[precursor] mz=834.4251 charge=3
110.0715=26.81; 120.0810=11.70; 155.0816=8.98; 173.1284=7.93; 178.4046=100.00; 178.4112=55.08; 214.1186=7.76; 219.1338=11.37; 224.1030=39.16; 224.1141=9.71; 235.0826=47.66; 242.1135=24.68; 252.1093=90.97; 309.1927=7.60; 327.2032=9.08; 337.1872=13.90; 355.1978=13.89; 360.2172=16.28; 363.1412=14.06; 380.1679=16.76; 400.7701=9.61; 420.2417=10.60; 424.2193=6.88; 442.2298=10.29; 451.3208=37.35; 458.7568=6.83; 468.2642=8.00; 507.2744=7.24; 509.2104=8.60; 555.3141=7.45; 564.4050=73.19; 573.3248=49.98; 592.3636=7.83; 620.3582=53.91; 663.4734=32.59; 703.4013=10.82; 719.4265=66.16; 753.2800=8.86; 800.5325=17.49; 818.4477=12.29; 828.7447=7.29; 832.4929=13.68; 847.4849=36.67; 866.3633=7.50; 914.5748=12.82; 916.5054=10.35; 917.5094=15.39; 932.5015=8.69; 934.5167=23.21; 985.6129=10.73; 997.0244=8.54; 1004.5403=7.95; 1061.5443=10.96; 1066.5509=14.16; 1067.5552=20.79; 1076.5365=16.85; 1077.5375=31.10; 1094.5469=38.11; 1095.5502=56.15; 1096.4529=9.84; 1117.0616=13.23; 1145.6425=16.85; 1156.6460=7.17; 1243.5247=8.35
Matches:
- NHQEEDLTEFLC[Carbamidomethyl]ANHVLK[TMTpro] | 90%
Modifications: carbamidomethylation on C12 and a TMTpro tag on K18; Intensity explained: 43%; Bonds covered: 15 of 17; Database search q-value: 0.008; From protein: Protein canopy homolog 3 (CNPY3, Q9BT09); Protein positions: 183-200; Residues the ladder does not order: N1-H2, T8-E9
Explained peaks: 451.3208: y1, 564.4050: y2, 663.4734: y3, 800.5325: y4, 400.7701: y4 2+, 914.5748: y5, 985.6129: y6, 1145.6425: y7, 573.3248: y7 2+, 703.4013: y9 2+, 818.4477: y11 2+, 932.5015: y13 2+, 997.0244: y14 2+, 1061.5443: y15 2+, 252.1093: b2, 380.1679: b3, 509.2104: b4, 753.2800: b6, 866.3633: b7, 1096.4529: b9, 1243.5247: b10, 1117.0616: y16-NH3 2+, 235.0826: b2-NH3, 363.1412: b3-NH3, 224.1141: a2, 828.7447: prec-NH3 3+, 110.0715: imm. H, 120.0810: imm. F

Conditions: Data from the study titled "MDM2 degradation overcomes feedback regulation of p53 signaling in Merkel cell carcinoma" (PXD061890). This sample is of Homo sapiens origin. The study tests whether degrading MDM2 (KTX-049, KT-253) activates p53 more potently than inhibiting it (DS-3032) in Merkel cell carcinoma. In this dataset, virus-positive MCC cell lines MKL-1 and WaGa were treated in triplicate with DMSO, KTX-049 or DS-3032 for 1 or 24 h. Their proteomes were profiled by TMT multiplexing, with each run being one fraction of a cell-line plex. The proteins had been digested by trypsin. For these measurements the instrument was Orbitrap Fusion Lumos and fragmentation was done by HCD.